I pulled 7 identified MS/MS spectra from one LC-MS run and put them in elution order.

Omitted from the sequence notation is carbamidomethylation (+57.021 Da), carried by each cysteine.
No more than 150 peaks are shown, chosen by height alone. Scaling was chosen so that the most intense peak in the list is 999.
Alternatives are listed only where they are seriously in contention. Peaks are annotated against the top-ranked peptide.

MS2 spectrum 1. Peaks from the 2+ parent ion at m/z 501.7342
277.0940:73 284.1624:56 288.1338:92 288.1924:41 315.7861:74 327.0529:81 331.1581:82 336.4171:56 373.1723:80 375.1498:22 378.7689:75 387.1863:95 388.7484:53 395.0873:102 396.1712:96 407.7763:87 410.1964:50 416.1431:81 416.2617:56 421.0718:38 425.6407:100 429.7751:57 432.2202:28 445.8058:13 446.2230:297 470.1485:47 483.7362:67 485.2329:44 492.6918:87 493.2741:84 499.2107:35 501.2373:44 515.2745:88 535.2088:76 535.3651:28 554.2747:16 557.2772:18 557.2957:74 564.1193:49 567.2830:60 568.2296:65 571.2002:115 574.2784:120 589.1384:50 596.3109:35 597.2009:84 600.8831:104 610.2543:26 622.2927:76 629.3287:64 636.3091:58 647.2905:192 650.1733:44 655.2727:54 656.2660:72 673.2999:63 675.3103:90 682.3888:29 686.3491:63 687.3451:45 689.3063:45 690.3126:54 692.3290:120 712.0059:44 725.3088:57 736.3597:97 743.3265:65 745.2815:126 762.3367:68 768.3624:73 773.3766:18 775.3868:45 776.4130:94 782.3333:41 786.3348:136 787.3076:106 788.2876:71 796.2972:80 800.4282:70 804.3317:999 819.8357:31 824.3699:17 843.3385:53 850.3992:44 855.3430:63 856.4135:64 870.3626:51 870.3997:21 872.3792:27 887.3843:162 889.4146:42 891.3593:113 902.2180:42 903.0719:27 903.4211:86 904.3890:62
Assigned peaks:
ion	m/z
y(3)-H2O	331.1581
y(4)	446.2230
y(5)-H2O	485.2329
y(6)	574.2784
y(7)	689.3063
y(8)-NH3	787.3076
y(8)	804.3317
Proposed sequence: VVDDAGPDSK (prob. 90%)
PTMs: none; Molecular formula: C41H67N11O18; Matched intensity: 23%; Stretches of unproven order: A5-G6, P7-K10

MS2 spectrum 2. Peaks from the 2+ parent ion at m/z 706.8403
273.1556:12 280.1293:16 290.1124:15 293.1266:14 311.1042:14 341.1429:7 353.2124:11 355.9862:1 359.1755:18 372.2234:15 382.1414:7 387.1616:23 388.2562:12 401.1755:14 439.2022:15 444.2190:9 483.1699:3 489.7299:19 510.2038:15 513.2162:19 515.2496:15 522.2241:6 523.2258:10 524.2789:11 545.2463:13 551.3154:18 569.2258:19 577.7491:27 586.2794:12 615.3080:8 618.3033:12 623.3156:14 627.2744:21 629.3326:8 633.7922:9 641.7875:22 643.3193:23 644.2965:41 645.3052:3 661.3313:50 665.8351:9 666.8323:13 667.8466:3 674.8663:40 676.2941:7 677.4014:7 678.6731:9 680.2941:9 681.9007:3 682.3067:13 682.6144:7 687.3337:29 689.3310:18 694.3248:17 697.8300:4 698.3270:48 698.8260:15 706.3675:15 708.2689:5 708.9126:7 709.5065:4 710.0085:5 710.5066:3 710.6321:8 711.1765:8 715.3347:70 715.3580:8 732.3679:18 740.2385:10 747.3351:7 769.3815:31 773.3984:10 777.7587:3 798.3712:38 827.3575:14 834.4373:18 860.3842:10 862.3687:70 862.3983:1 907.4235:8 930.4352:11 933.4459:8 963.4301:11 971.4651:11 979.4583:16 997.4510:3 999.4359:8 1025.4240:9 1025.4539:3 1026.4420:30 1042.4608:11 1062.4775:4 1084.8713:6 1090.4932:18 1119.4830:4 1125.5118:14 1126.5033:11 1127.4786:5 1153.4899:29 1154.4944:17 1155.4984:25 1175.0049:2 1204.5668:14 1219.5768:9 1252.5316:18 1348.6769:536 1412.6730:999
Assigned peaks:
ion	m/z
y(3)	388.2562
b(4)	444.2190
b(9) 2+	513.2162
b(5)	515.2496
y(4)	551.3154
b(6)-NH3	627.2744
b(11) 2+	633.7922
b(6)	644.2965
b(6) 13C	645.3052
a(7)	687.3337
parent-H2O 2+	697.8300
parent-NH3 2+	698.3270
parent-NH3 2+ 13C	698.8260
b(7)	715.3347
y(6)	769.3815
b(8)-CH4SO	798.3712
y(7)-CH4SO	834.4373
b(8)	862.3687
b(9)	1025.4240
b(10)	1153.4899
b(10) 13C	1154.4944
parent	1412.6730
Proposed sequence: SRAEAEAM[+15.9949]YQIK (prob. 85%)
PTMs: oxidation on M8; Molecular formula: C59H97N17O21S; Matched intensity: 50%; Stretches of unproven order: S1-E4

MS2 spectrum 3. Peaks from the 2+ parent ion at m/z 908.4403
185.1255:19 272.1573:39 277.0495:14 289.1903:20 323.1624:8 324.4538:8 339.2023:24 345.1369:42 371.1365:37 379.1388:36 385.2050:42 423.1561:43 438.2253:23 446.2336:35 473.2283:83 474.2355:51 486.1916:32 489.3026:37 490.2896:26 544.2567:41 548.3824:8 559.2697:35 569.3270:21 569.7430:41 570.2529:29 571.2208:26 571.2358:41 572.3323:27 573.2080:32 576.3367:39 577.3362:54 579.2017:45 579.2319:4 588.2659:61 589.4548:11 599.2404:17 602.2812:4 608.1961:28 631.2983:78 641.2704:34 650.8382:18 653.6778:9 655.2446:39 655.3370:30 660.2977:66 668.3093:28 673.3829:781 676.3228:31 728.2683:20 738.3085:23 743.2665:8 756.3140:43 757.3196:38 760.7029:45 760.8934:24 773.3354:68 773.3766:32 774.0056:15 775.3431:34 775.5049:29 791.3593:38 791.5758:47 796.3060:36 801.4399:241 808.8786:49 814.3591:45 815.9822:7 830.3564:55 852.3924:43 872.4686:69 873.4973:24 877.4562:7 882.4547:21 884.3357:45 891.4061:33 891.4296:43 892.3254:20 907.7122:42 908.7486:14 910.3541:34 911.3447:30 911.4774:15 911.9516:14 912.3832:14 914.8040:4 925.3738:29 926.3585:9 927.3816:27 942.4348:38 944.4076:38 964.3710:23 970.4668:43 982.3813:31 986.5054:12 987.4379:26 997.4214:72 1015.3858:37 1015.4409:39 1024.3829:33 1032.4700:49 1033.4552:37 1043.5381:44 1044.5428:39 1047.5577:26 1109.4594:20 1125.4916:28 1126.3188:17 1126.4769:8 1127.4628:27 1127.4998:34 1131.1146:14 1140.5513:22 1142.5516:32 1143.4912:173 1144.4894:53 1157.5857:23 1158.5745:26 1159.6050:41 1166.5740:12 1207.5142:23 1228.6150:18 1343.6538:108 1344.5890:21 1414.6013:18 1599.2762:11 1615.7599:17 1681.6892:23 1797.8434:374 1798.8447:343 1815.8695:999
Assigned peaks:
ion	m/z
y(3)-NH3	272.1573
y(3)	289.1903
int(PSSL)	385.2050
b(5)	473.2283
b(5) 13C	474.2355
y(5)	489.3026
b(6)-H2O	570.2529
b(6)-NH3	571.2358
y(6)	576.3367
b(6)	588.2659
y(7)	673.3829
b(8)-NH3	756.3140
b(8)-NH3 13C	757.3196
b(8)	773.3354
y(8)	801.4399
b(9)	830.3564
y(9)	872.4686
b(10)-NH3	927.3816
b(10)	944.4076
y(10)	986.5054
a(11)	987.4379
b(11)-H2O	997.4214
b(11)	1015.4409
y(11)	1043.5381
y(11) 13C	1044.5428
b(12)-H2O	1125.4916
b(12)-NH3	1126.4769
y(12)-NH3	1140.5513
b(12)	1143.4912
b(12) 13C	1144.4894
y(12)	1157.5857
y(13)	1228.6150
y(14)	1343.6538
b(15)	1414.6013
y(17)	1615.7599
parent	1815.8695
Proposed sequence: LSSNADANGNAQPSSLAAK (prob. 99%)
PTMs: none; Molecular formula: C73H122N24O30; Matched intensity: 51%; Stretches of unproven order: L1-S2, S3-A5, A17-K19

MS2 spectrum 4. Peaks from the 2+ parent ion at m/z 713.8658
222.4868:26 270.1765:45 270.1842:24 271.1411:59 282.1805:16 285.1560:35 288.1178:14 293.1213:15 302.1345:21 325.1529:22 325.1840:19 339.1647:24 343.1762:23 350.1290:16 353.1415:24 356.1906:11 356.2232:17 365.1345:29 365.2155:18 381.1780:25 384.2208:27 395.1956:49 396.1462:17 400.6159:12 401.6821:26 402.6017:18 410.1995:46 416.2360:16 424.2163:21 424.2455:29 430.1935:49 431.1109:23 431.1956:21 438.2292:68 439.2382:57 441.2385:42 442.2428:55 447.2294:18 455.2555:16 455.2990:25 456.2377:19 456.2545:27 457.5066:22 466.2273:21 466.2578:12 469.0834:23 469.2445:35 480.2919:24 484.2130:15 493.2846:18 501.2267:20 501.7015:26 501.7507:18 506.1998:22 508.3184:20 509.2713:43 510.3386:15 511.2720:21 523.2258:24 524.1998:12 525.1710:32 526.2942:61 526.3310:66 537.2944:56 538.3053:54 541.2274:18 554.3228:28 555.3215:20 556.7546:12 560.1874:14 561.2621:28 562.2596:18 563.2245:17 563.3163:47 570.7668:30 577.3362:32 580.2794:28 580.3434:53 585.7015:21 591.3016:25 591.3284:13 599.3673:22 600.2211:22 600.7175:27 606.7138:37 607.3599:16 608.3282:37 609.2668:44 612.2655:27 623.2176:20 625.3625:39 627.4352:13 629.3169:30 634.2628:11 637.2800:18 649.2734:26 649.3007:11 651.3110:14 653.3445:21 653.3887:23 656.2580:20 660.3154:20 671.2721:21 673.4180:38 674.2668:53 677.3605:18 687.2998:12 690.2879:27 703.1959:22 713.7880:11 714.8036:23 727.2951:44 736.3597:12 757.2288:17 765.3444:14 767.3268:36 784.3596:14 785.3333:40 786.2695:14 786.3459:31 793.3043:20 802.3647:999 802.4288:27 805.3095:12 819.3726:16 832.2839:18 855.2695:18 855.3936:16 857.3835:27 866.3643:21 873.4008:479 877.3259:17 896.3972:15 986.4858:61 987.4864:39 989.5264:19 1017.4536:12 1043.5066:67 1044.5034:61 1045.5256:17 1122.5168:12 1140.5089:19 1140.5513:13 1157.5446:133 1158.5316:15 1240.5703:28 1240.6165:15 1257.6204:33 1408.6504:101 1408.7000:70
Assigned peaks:
ion	m/z
b(3)	270.1842
int(LAP)	282.1805
int(NGL)	285.1560
int(NGLA)	356.1906
b(4)	384.2208
y(8) 2+	401.6821
b(5)-NH3	424.2163
y(4)-NH3	430.1935
y(4)-NH3 13C	431.1956
b(5)	441.2385
a(6)	526.3310
b(6)-NH3	537.2944
b(6)	554.3228
b(6) 13C	555.3215
y(5)	561.2621
y(12)-NH3 2+	570.7668
b(7)-H2O	607.3599
b(7)-NH3	608.3282
b(7)	625.3625
y(7)-H2O	687.2998
y(8)-H2O	784.3596
y(8)-NH3	785.3333
y(8)	802.3647
y(9)-H2O	855.3936
y(9)	873.4008
y(10)	986.4858
y(10) 13C	987.4864
y(11)	1043.5066
y(11) 13C	1044.5034
y(12)-NH3	1140.5089
y(12)	1157.5446
Proposed sequence: AVVNGLAPGSNGQDK (prob. 90%)
PTMs: none; Molecular formula: C59H99N19O22; Matched intensity: 45%; Stretches of unproven order: A1-V3, P8-S10, N11-K15

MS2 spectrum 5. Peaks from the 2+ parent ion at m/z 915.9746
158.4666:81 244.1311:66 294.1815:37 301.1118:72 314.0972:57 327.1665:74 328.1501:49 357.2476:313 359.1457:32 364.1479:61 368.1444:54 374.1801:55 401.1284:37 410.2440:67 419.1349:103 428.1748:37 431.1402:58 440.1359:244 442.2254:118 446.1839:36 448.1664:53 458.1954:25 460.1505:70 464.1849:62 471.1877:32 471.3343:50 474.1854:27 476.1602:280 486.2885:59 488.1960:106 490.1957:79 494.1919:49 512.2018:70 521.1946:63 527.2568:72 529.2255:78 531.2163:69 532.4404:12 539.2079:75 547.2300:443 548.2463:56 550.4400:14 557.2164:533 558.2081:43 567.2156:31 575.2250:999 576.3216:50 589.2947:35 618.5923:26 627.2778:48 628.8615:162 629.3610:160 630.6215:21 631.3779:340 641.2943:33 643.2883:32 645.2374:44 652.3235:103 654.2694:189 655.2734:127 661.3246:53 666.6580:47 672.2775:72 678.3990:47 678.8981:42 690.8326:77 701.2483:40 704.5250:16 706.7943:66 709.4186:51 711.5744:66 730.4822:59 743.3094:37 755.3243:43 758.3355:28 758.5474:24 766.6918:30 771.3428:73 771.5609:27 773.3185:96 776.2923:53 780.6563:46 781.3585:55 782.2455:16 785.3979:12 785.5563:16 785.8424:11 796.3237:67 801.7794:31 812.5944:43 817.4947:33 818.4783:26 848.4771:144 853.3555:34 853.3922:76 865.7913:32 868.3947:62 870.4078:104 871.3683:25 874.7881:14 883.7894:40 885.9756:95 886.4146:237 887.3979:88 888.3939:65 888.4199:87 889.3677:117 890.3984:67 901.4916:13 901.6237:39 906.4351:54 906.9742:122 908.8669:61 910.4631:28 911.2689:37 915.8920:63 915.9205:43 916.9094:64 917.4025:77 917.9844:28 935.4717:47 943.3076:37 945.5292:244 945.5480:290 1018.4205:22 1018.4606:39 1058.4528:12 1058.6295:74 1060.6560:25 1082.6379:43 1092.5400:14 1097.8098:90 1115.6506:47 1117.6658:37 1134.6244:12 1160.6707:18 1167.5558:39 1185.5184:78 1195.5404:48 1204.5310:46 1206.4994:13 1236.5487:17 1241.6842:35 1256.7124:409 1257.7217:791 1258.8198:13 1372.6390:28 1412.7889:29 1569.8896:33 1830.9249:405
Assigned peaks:
ion	m/z
b(3)-H2O	314.0972
y(3)	357.2476
b(4)-H2O	401.1284
b(4)	419.1349
a(5)	448.1664
b(5)	476.1602
a(6)	547.2300
b(6)-H2O	557.2164
b(6)	575.2250
int(PGYSAI)	589.2947
y(12) 2+	628.8615
y(12) 2+ 13C	629.3610
b(7)-H2O	654.2694
b(7)-H2O 13C	655.2734
b(7)	672.2775
y(13) 2+	678.3990
y(13) 2+ 13C	678.8981
b(8)-H2O	755.3243
b(8)	773.3185
y(8)	848.4771
b(9)-H2O	868.3947
b(9)	886.4146
parent-H2O 2+	906.9742
y(9)	945.5480
y(10)	1058.6295
b(12)-H2O	1185.5184
y(12)	1256.7124
y(14)	1412.7889
parent	1830.9249
Proposed sequence: ESDSGVPTLPGYSAIPIK (prob. 90%)
PTMs: none; Molecular formula: C82H131N19O28; Matched intensity: 44%; Stretches of unproven order: E1-S4, G11-I15, P16-K18

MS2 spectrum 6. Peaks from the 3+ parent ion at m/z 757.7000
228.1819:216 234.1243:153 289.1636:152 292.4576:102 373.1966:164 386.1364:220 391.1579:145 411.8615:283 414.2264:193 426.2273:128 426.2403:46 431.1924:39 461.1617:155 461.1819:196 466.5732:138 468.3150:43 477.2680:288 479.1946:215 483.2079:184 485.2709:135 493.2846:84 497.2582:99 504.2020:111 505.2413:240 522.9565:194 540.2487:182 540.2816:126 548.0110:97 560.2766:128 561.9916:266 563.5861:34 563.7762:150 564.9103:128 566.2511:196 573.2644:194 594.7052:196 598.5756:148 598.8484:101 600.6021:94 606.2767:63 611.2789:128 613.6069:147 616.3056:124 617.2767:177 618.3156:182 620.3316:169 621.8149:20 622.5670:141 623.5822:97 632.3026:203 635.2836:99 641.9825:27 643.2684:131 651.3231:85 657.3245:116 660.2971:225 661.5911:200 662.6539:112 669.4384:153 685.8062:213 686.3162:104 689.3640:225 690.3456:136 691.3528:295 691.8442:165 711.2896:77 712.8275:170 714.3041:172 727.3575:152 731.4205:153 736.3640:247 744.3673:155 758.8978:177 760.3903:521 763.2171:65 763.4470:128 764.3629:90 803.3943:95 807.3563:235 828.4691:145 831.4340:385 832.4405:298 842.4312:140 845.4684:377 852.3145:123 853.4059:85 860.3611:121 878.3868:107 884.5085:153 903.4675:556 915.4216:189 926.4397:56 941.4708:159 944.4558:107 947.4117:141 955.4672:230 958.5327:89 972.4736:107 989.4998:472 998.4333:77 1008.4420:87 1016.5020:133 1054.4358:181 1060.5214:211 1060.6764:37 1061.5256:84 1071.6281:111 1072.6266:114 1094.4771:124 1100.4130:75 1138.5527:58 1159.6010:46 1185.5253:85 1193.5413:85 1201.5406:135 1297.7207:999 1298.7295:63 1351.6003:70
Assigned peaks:
ion	m/z
a(2)	234.1243
y(2)	289.1636
b(3)	391.1579
b(4)-NH3	461.1617
y(4)	505.2413
b(5)-H2O	573.2644
y(5)	618.3156
b(6)-H2O	660.2971
y(6)	689.3640
y(7)	760.3903
b(7)	807.3563
y(8)	831.4340
y(8) 13C	832.4405
b(8)-H2O	860.3611
b(8)	878.3868
y(10)-NH3	972.4736
y(10)	989.4998
b(9)-NH3	1008.4420
y(11)	1060.5214
y(11) 13C	1061.5256
b(10)-H2O	1094.4771
y(12)	1159.6010
b(11)-H2O	1193.5413
b(13)-H2O	1351.6003
Proposed sequence: NFESLSEAFSVASAAAALSENR (prob. 99%)
PTMs: none; Molecular formula: C97H151N27O36; Matched intensity: 24%; Stretches of unproven order: N1-E3, S4-E7, F9-S10, S13-A14, S19-E20, N21-R22

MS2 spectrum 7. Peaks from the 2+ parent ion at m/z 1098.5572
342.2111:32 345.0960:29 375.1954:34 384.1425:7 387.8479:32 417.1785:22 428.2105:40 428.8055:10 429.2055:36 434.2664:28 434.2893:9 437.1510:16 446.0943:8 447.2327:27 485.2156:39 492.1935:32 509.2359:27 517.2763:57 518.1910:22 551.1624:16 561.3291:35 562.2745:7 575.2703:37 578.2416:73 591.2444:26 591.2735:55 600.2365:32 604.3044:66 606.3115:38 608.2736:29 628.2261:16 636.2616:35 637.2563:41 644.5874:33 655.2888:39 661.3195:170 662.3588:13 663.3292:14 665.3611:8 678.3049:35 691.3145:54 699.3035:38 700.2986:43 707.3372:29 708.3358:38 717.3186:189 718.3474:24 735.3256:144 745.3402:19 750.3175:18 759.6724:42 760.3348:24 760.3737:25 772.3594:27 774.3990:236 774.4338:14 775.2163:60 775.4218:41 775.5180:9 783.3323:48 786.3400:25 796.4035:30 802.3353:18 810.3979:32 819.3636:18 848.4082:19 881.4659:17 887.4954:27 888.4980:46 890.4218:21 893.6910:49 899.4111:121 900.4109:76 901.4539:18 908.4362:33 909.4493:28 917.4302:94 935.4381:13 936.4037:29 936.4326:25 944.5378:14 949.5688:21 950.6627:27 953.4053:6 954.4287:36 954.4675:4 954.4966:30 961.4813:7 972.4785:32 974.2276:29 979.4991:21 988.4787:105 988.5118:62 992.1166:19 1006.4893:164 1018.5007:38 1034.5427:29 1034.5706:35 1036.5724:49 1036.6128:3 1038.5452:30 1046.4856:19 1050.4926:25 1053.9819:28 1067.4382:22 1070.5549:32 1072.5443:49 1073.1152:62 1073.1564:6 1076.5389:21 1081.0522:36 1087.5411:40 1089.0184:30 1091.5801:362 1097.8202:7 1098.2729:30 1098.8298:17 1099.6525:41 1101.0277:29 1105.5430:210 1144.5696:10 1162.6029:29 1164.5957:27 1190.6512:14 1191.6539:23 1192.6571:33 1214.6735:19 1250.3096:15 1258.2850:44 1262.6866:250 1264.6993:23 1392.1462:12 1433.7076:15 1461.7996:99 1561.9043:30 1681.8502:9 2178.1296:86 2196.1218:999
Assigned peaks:
ion	m/z
y(3)	375.1954
y(4)-NH3	429.2055
y(5)	517.2763
b(5)-NH3	518.1910
y(6)	604.3044
b(6)	636.2616
y(7)	661.3195
a(7)	707.3372
b(7)-H2O	717.3186
b(7)	735.3256
y(8)	774.3990
y(9)	887.4954
b(9)-H2O	917.4302
b(9)	935.4381
b(10)-H2O	988.4787
b(10)	1006.4893
y(10)	1034.5706
b(11)-H2O	1087.5411
y(11)	1091.5801
b(11)	1105.5430
b(12)-H2O	1144.5696
y(12)	1190.6512
y(15)	1461.7996
parent	2196.1218
Proposed sequence: GSFDQTVSLAVGFILGSAAAER (prob. 99%)
PTMs: none; Molecular formula: C97H154N26O32; Matched intensity: 47%; Stretches of unproven order: G1-T6, S8-L9, A20-R22

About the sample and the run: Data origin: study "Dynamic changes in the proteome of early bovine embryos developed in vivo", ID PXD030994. Organism(s): Bos taurus. Experimental condition: strain: Holstein (donor dams); material: pooled embryos; setting: developed in vivo; time: blastocyst. Enzyme: trypsin. Data acquired on timsTOF Pro.